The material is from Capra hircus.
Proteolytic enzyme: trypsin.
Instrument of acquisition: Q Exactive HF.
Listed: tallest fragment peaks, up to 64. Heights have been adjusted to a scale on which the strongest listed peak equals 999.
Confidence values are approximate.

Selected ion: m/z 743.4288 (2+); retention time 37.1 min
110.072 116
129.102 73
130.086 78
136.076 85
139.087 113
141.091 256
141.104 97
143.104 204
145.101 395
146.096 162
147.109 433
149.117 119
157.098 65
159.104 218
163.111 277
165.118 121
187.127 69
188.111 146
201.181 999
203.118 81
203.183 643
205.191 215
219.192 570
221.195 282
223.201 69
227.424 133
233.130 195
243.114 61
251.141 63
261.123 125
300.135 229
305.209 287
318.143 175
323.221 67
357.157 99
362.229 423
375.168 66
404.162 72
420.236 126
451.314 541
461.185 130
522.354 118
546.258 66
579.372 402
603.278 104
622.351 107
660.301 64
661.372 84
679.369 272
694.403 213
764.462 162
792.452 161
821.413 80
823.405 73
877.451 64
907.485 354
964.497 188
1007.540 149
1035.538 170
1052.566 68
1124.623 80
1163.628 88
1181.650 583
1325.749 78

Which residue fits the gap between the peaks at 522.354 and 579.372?
Gap 57.018: glycine (G), residue mass 57.021.

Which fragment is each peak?
451.314 is y(1) +K[iTRAQ8plex]; 522.354 is y(2) +A; 579.372 is y(3) +G; 694.403 is y(4) +D; 1124.623 is y(8); 362.229 is b(1) +[iTRAQ8plex]-G; 622.351 is b(3) +YP; 679.369 is b(4) +G; 792.452 is b(5) +L; 907.485 is b(6) +D; 964.497 is b(7) +G; 1035.538 is b(8) +A; 764.462 is a(5); 1007.540 is a(8); 318.143 is YPG internal; 136.076 is imm(Y); 305.209 is tag ion

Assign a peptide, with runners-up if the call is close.
1) [iTRAQ8plex]-GYPGLDGAK[iTRAQ8plex], 99%

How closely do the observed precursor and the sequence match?
The computed m/z is 743.4297; the error is therefore -1.2 ppm.